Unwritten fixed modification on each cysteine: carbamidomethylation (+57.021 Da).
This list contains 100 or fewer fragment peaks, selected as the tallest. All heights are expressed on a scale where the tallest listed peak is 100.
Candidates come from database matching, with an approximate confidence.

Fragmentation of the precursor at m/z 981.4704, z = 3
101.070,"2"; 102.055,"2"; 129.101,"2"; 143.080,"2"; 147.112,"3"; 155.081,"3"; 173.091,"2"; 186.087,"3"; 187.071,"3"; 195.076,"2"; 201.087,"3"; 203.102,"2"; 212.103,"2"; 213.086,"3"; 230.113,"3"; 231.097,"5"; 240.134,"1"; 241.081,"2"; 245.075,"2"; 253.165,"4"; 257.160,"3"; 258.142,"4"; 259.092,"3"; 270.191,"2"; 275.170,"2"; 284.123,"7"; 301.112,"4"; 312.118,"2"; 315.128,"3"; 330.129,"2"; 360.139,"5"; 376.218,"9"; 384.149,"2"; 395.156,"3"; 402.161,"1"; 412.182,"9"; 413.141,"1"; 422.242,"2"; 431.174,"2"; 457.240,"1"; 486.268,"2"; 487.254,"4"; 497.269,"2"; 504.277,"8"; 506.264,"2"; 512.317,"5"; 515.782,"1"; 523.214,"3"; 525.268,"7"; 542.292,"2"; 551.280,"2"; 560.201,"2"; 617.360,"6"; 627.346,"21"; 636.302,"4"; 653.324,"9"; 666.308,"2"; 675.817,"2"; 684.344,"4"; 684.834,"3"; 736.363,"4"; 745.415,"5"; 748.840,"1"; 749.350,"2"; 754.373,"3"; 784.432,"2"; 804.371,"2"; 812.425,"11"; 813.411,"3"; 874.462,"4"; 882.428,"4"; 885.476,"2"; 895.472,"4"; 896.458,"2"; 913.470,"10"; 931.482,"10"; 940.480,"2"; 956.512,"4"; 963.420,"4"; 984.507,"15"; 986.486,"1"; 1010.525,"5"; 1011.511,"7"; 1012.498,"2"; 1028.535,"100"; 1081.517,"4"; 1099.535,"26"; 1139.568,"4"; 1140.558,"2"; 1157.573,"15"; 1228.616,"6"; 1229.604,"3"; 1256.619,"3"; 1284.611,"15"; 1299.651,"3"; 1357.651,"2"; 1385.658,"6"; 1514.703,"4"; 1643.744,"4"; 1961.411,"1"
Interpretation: IRLEDGQTADGQTEEAAEPGEQLQTQK - 99%
Mods: none; Formula: C120H196N36O50; Error: -0.2 ppm; Matched intensity: 84%; Measured neutral mass: 2941.389 Da
Fragment matches:
mz,ion
147.112,y1
275.170,y2
376.218,y3
504.277,y4
617.360,y5
745.415,y6
874.462,y7
931.482,y8
1028.535,y9
1157.573,y10
1228.616,y11
1299.651,y12
270.191,b2
512.317,b4
627.346,b5
812.425,b7
913.470,b8
457.240,b8 2+
984.507,b9
1099.535,b10
1284.611,b12
1385.658,b13
1514.703,b14
1643.744,b15
129.101,y1-H2O
257.160,y2-H2O
258.142,y2-NH3
486.268,y4-H2O
487.254,y4-NH3
1010.525,y9-H2O
1011.511,y9-NH3
1139.568,y10-H2O
1140.558,y10-NH3
253.165,b2-NH3
1081.517,b10-H2O
749.350,b14-NH3 2+
784.432,a7
885.476,a8
956.512,a9
1256.619,a12
143.080,int. AA
155.081,int. PG
173.091,int. TA
186.087,int. GQ
187.071,int. AD
201.087,int. EA
203.102,int. TE-CO
212.103,int. QT-H2O
213.086,int. TE-H2O
230.113,int. QT
231.097,int. TE
241.081,int. EE-H2O
245.075,int. ED
259.092,int. EE
284.123,int. EPG
301.112,int. DGQ
312.118,int. EEA-H2O
315.128,int. GEQ
330.129,int. EEA
360.139,int. TEE
402.161,int. DGQT
412.182,int. PGEQ
431.174,int. TEEA
525.268,int. PGEQL
653.324,int. PGEQLQ
101.070,immonium Q
102.055,immonium E

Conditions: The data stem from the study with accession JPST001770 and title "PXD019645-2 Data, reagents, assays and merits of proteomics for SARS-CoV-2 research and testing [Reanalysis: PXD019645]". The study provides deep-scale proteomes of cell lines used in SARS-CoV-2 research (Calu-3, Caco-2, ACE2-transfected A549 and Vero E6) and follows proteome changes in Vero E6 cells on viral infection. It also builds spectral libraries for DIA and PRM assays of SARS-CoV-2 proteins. The peptides come from proteins digested with trypsin. The instrument in this experiment was Orbitrap Fusion Lumos.